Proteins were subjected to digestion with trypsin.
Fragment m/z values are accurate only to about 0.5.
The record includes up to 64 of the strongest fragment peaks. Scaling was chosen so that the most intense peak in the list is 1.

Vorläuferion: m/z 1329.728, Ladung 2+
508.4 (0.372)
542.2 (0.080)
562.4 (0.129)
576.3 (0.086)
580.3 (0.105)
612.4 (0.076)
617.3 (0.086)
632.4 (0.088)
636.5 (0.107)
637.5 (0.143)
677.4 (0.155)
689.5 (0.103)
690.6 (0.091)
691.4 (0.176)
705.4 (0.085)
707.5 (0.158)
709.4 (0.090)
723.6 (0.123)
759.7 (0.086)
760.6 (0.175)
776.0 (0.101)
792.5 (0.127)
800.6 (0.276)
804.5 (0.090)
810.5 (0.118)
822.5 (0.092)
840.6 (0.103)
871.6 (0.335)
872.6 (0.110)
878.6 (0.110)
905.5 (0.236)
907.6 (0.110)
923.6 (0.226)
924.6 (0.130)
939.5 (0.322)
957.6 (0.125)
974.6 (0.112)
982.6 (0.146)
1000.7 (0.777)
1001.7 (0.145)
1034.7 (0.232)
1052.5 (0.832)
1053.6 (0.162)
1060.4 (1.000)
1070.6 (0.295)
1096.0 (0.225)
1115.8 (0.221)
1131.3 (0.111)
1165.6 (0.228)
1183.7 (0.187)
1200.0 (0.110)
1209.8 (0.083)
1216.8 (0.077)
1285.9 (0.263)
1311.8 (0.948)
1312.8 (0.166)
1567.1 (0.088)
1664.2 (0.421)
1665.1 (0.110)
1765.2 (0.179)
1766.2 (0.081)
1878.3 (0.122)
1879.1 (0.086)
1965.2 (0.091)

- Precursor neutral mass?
  2657.441 Da, obtained as 2 × (m/z − 1.00728).

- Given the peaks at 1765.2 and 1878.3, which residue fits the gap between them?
  Between the peaks lies a gap of 113.1, matching leucine or isoleucine (L/I), for which the residue mass is 113.1.

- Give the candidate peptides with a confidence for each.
  GQVLAAPGSITPHTEFK[+8.0142]AEVYVLSK[+8.0142] - almost certain

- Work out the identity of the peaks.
  637.5 b7, 677.4 b8-NH3, 939.5 y16²⁺, 1052.5 y9, 1053.6 y9 M+1, 1060.4 y19²⁺, 1096.0 y20²⁺, 1131.3 y21²⁺, 1200.0 y10, 1567.1 y13, 1664.2 y14, 1665.1 y14 M+1, 1765.2 y15, 1766.2 y15 M+1, 1878.3 y16, 1879.1 y16 M+1, 1965.2 y17

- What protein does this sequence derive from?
  Elongation factor Tu (tuf, A6QEK0), residues 290 to 314.

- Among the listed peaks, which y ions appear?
  y9, y10, y13, y14, y15, y16, y17, y19, y20 and y21.

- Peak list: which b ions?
  b7.

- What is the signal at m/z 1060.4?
  It is y19²⁺ at m/z 1060.4: the last 19 residues (PGSITPHTEFKAEVYVLSK), charge 2+.